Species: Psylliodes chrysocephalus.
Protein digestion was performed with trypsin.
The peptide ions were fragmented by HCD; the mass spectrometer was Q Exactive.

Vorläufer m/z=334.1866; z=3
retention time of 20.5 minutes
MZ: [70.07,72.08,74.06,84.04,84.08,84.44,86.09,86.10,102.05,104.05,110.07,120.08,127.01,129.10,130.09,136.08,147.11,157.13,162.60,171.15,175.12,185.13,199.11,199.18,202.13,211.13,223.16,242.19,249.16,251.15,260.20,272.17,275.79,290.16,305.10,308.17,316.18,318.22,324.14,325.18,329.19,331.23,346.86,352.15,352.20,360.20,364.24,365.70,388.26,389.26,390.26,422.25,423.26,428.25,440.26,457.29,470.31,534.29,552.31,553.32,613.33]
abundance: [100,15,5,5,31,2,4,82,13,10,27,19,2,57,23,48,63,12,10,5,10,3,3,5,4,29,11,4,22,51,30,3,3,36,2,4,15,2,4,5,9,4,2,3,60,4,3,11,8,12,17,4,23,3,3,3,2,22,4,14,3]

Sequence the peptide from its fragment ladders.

A precursor at m/z 334.1866 with charge 3+ means a neutral mass of 999.538 Da.

Beginning at water plus a proton (19.018), read the y ions from the C-terminus:
y1 147.11: +128.09 = K
y2 260.20: +113.09 = L/I
y3 423.26: +163.06 = Y
y4 552.31: +129.05 = E
Whole peptide (MH+) minus the last y ion: 448.24 = a gap, not read here

b ladder as read from the N-terminus, with a proton (1.007) as the base:
b2 251.15: +250.14 = a gap, perhaps H + L/I
b3 352.20: +101.05 = T

Joining the ladders at b 352.20 and y 552.31: 97.04 = P

Result: [gap 250.14]TPEYLK, incomplete where a mass is shown. Read L as L or I.

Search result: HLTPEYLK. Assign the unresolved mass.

The gap of 250.14 is HL, calculated 250.143.
Whole peptide: calculated 999.539 Da, measured 999.538.

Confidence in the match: 99%
Assigned peaks:
70.07  immonium P
74.06  y1++
84.04  immonium E-H2O
84.08  immonium K-NH3
86.10  immonium L/I
102.05  immonium E
110.07  immonium H
129.10  y1-H2O
130.09  y1-NH3
136.08  immonium Y
147.11  y1
199.11  internal TP
223.16  a2
242.19  y2-H2O
251.15  b2
260.20  y2
316.18  y5-H2O++
325.18  y5++
352.20  b3
423.26  y3
534.29  y4-H2O
552.31  y4